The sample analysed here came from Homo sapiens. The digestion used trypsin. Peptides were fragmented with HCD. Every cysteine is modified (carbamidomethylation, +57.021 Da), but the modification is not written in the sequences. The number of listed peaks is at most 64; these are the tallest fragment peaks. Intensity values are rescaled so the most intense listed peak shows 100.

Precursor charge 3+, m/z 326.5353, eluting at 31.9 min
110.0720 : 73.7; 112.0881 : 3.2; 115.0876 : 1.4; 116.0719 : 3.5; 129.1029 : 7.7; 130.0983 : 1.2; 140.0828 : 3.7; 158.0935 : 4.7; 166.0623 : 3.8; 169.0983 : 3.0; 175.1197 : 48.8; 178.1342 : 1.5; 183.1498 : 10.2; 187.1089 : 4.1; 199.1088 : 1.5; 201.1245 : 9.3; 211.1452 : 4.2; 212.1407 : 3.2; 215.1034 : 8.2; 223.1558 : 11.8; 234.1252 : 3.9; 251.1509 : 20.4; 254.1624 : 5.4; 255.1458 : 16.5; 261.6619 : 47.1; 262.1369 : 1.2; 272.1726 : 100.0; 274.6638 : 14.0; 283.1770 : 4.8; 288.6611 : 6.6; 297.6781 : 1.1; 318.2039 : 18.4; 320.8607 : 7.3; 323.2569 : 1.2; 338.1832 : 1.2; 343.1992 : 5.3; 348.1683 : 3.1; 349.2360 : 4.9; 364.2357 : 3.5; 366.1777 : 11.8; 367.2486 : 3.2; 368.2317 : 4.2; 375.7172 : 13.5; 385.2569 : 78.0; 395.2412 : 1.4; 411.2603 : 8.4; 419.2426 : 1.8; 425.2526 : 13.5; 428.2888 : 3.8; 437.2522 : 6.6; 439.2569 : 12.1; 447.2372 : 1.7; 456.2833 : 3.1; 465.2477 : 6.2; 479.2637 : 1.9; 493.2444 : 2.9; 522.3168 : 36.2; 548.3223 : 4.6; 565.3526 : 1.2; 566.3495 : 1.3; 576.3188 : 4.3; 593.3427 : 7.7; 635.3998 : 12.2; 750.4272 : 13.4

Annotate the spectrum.
imm. H = 110.0720 | imm. R-NH3 = 112.0881 | y1-NH3 = 158.0935 | y1 = 175.1197 | int(VN[Deamidated]-CO) = 187.1089 | b2-NH3 = 211.1452 | int(VN[Deamidated]) = 215.1034 | int(LH-CO) = 223.1558 | int(LH) = 251.1509 | y2-H2O = 254.1624 | y2-NH3 = 255.1458 | y4(2+) = 261.6619 | y2 = 272.1726 | b5-NH3(2+) = 288.6611 | y5(2+) = 318.2039 | precursor-NH3(3+) = 320.8607 | b3 = 343.1992 | int(LHL) = 364.2357 | int(N[Deamidated]LH) = 366.1777 | y3-H2O = 367.2486 | y3-NH3 = 368.2317 | y6(2+) = 375.7172 | y3 = 385.2569 | y7(2+) = 425.2526 | a4 = 428.2888 | b4-NH3 = 439.2569 | b4 = 456.2833 | int(VN[Deamidated]LH) = 465.2477 | int(N[Deamidated]LHL) = 479.2637 | y4 = 522.3168 | b5-NH3 = 576.3188 | b5 = 593.3427 | y5 = 635.3998 | y6 = 750.4272

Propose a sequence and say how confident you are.
KVN[Deamidated]LHLPR, confident